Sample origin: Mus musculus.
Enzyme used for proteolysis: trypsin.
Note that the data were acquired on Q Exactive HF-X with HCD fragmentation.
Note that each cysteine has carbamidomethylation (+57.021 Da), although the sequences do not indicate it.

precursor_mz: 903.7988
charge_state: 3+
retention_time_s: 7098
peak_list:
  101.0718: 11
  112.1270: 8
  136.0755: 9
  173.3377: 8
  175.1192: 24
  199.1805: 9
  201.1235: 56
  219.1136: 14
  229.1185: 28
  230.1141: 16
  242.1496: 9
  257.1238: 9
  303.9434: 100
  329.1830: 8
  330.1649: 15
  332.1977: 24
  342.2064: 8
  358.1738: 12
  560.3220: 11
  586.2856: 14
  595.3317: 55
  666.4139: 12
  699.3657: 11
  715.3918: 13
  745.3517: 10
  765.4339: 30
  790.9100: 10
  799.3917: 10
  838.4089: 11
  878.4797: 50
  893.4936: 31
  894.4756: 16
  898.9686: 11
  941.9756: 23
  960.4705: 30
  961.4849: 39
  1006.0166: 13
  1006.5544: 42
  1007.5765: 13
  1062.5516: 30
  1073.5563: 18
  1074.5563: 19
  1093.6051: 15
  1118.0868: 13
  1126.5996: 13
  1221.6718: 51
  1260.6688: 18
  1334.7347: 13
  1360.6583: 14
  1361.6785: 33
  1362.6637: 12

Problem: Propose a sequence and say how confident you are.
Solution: DITQQLQSMCVALGASIQGLPSHVR (confidence 99%)

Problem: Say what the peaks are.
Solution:
175.1192  y1
595.3317  y5
765.4339  y7
893.4936  y8
1093.6051  y10
1221.6718  y12
1334.7347  y13
941.9756  y18²⁺
1006.0166  y19²⁺
1062.5516  y20²⁺
1126.5996  y21²⁺
229.1185  b2
330.1649  b3
586.2856  b5
699.3657  b6
1118.0868  y21-NH3²⁺
201.1235  a2
230.1141  internal-TQ
242.1496  internal-QL
257.1238  internal-QQ
329.1830  internal-LQS
358.1738  internal-TQQ
101.0718  Imm-Q

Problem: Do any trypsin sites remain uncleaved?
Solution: It has none.

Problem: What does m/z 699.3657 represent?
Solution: Ion: b6. m/z: 699.3657. Corresponds to the first 6 residues (DITQQL), charge 1+.